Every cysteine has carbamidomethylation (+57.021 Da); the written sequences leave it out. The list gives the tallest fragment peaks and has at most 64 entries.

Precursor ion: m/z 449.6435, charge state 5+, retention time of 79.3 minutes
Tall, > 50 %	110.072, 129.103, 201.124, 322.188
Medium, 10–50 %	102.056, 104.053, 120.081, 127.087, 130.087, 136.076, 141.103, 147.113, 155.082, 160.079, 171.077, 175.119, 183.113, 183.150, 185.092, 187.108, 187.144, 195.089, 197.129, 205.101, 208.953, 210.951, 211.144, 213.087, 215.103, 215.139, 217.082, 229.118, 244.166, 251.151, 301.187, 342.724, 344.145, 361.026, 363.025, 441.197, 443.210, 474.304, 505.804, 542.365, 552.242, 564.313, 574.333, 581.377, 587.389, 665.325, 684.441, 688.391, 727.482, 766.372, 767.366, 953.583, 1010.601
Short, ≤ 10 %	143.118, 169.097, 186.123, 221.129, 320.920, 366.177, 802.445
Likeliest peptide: VDIDTPDIDIHGPEGKLKGPK
Certainty: 0.99
Alternative assignments: -
PTMs: none | Molecular formula: C99H162N26O33 | Precursor mass error: +0.6 ppm | Matched intensity: 35% | Species: Homo sapiens | Precursor neutral mass: 2243.181 Da
Ions assigned: y1 147.113, y2 244.166, y3 301.187, y5 542.365, y7 727.482, y9 953.583, y10 1010.601, y10++ 505.804, y11++ 574.333, y13++ 688.391, y15++ 802.445, b2 215.103, b4 443.210, y1-H2O 129.103, y1-NH3 130.087, a2 187.108, DID internal 344.145, DIH internal 366.177, PDID internal 441.197, imm(E) 102.056, imm(H) 110.072

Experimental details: Sample source (organism): Homo sapiens. Experimental condition: material: peripheral blood mononuclear cells; treatment: inflammatory stimulation plus dexamethasone; extract: nuclear proteins; method: Q Exactive LC-MS/MS. The protein sample was treated with trypsin for digestion. Fragmentation technique: HCD.